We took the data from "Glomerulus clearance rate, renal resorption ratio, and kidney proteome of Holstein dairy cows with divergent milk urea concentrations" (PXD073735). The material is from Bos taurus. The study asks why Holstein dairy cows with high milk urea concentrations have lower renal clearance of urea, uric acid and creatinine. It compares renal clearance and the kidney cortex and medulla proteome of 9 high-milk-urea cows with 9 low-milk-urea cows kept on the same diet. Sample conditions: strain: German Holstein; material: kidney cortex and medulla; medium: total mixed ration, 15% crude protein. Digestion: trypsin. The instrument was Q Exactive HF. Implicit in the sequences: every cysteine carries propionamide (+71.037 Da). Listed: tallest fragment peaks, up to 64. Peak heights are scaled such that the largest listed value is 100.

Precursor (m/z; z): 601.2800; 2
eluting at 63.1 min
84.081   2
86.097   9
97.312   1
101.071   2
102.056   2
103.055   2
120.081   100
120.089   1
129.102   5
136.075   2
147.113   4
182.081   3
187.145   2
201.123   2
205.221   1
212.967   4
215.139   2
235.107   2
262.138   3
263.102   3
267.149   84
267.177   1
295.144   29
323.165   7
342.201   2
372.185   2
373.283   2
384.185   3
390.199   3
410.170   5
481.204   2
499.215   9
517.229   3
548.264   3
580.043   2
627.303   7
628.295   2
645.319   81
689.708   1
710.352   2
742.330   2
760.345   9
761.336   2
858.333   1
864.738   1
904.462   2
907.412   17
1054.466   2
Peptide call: FFFDPGTQDK
Posterior probability: 99%
Mods: none
Chemical formula: C57H76N12O17
Precursor mass error: +0.3 ppm
Matched intensity: 88%
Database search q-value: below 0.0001
Source protein: Epiplakin 1 (EPPK1, A0A3Q1LMV9)
Taxon: Bos taurus
Neutral mass: 1200.545 Da
Order not shown by the fragments: G6-T7
Identified fragments: y1 = 147.113, y2 = 262.138, y3 = 390.199, y5 = 548.264, y6 = 645.319, y6++ = 323.165, y7 = 760.345, y8 = 907.412, y9 = 1054.466, b2 = 295.144, y1-H2O = 129.102, y3-H2O = 372.185, y6-H2O = 627.303, y6-NH3 = 628.295, y7-H2O = 742.330, a2 = 267.149, internal FD-CO = 235.107, internal FD = 263.102, internal PGTQ = 384.185, internal FFD = 410.170, internal PGTQD = 499.215, immonium K-NH3 = 84.081, immonium Q = 101.071, immonium F = 120.081